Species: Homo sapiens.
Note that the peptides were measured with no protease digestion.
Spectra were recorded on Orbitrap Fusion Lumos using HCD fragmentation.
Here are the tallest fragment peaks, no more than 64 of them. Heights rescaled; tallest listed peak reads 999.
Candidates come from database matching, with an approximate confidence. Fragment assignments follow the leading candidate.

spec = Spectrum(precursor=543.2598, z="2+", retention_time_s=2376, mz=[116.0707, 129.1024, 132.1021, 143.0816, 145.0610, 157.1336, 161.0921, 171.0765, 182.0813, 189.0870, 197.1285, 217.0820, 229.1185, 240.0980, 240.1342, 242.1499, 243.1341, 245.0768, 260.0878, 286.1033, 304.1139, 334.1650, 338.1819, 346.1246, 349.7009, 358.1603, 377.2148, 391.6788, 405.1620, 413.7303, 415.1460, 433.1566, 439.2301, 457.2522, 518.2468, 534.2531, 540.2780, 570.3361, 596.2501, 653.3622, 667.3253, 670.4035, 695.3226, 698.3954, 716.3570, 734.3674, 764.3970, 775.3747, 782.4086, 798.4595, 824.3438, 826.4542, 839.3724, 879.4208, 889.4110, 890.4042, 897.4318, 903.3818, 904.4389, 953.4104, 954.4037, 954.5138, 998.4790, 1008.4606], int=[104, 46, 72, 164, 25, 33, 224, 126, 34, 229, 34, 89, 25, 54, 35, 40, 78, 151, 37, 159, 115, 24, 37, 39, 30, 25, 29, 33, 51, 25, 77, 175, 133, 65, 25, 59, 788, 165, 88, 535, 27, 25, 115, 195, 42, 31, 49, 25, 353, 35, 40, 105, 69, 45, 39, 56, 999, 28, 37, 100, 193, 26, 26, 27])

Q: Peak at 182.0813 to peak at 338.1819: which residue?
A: The spacing comes out at 156.1006. That corresponds to arginine (R), residue mass 156.1011.

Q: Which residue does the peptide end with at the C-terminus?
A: Tyrosine (Y).

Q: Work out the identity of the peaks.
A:
182.0813: y1 +Y
338.1819: y2 +R
439.2301: y3 +T
540.2780: y4 +T
653.3622: y5 +I
782.4086: y6 +E
897.4318: y7 +D
998.4790: y8 +T
189.0870: b2 +ST
304.1139: b3 +D
433.1566: b4 +E
904.4389: b8
764.3970: y6-H2O
879.4208: y7-H2O
171.0765: b2-H2O
286.1033: b3-H2O
415.1460: b4-H2O
161.0921: a2
405.1620: a4
534.2531: parent-H2O^2+
217.0820: int TD
243.1341: int EI
245.0768: int DE
346.1246: int TDE
358.1603: int DEI

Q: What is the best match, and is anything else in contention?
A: STDEITTRY
Posterior probability: 0.99

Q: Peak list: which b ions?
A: b2, b3, b4 and b8.